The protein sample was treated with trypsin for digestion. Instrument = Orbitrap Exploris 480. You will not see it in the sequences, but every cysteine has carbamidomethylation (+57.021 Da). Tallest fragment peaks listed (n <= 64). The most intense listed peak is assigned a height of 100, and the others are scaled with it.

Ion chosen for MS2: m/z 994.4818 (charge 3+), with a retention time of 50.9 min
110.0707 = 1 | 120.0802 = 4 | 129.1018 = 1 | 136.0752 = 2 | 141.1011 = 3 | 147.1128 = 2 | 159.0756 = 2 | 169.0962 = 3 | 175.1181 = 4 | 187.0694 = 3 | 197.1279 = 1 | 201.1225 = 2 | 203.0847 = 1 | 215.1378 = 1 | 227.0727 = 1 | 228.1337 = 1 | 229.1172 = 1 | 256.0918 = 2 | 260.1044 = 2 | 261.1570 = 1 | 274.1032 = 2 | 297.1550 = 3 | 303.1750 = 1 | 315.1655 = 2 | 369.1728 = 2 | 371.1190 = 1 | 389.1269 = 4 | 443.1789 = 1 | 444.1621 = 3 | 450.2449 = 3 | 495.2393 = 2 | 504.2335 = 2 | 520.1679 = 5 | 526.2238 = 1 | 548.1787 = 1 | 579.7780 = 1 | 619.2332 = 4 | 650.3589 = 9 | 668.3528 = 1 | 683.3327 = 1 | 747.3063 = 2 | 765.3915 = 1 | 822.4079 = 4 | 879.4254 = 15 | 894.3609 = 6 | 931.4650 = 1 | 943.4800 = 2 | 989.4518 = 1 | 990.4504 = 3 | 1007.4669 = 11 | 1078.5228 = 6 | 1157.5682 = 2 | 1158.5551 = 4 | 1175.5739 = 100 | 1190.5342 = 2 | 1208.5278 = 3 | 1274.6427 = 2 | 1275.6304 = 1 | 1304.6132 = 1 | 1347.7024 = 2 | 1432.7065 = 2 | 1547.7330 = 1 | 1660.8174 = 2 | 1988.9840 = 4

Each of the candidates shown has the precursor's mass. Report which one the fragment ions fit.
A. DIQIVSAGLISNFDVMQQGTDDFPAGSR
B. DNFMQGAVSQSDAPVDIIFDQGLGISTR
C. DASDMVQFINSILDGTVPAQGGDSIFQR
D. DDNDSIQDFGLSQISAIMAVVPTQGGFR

C, DASDMVQFINSILDGTVPAQGGDSIFQR. The b and y ions that match come to 2 for A, 1 for B, 21 for C and 1 for D.

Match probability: 0.99
Marked peaks:
m/z 175.1181: y1
m/z 303.1750: y2
m/z 450.2449: y3
m/z 650.3589: y5
m/z 765.3915: y6
m/z 822.4079: y7
m/z 879.4254: y8
m/z 1078.5228: y10
m/z 1175.5739: y11
m/z 1274.6427: y12
m/z 1432.7065: y14
m/z 1547.7330: y15
m/z 1660.8174: y16
m/z 187.0694: b2
m/z 274.1032: b3
m/z 389.1269: b4
m/z 520.1679: b5
m/z 619.2332: b6
m/z 747.3063: b7
m/z 894.3609: b8
m/z 1208.5278: b11
m/z 990.4504: y9-NH3
m/z 495.2393: y9-H2O++
m/z 1157.5682: y11-H2O
m/z 1158.5551: y11-NH3
m/z 579.7780: y11-NH3++
m/z 256.0918: b3-H2O
m/z 371.1190: b4-H2O
m/z 159.0756: a2
m/z 141.1011: internal PA-CO
m/z 169.0962: internal PA
m/z 197.1279: internal VP
m/z 201.1225: internal SI
m/z 228.1337: internal VQ
m/z 229.1172: internal LD
m/z 261.1570: internal FI
m/z 297.1550: internal PAQ
m/z 315.1655: internal INS
m/z 526.2238: internal PAQGGD
m/z 120.0802: Imm-F